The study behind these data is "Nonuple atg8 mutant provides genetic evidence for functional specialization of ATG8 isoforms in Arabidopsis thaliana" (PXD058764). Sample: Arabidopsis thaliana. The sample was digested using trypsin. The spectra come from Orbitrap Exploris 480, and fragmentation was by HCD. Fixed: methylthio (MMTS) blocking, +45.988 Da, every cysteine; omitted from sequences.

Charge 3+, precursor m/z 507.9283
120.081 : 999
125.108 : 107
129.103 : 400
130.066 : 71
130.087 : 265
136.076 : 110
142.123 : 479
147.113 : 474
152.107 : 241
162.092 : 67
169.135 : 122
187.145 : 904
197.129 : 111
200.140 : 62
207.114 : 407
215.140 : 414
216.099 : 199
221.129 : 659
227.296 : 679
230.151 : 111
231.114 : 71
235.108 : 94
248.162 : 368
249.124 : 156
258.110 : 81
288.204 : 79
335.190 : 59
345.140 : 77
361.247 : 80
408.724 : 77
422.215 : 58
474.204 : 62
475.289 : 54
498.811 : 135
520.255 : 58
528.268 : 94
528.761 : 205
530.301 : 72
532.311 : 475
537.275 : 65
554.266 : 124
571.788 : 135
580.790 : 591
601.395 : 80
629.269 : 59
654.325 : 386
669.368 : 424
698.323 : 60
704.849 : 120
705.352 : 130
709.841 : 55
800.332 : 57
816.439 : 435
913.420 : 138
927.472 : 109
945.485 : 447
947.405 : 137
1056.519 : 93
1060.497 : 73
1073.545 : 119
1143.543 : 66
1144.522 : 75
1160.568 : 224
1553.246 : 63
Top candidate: LTFSQEFHGNITK
Estimated confidence: 99%
PTMs: none; Share of listed intensity explained: 75%; Bonds covered: 12 of 12; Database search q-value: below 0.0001; From protein: AP-4 complex subunit mu (AP4M, Q9SB50); Precursor neutral mass: 1520.763 Da; Order not fixed by the main ion series: none
Peak identities:
y1: 147.113
y2: 248.162
y3: 361.247
y4: 475.289
y5: 532.311
y6: 669.368
y6(2+): 335.190
y7: 816.439
y7(2+): 408.724
y8: 945.485
y9: 1073.545
y9(2+): 537.275
y10: 1160.568
y10(2+): 580.790
y11(2+): 654.325
y12(2+): 704.849
b2: 215.140
y1-H2O: 129.103
y1-NH3: 130.087
y2-H2O: 230.151
y8-H2O: 927.472
y9-NH3: 1056.519
y9-H2O(2+): 528.268
y9-NH3(2+): 528.761
y10-H2O(2+): 571.788
b2-H2O: 197.129
a2: 187.145
int(FS-CO): 207.114
int(SQ): 216.099
int(TF-CO): 221.129
int(TF-H2O): 231.114
int(FS): 235.108
int(TF): 249.124
int(QE): 258.110
int(SQE): 345.140
int(HGNI): 422.215
imm F: 120.081
y12(2+) isotope: 705.352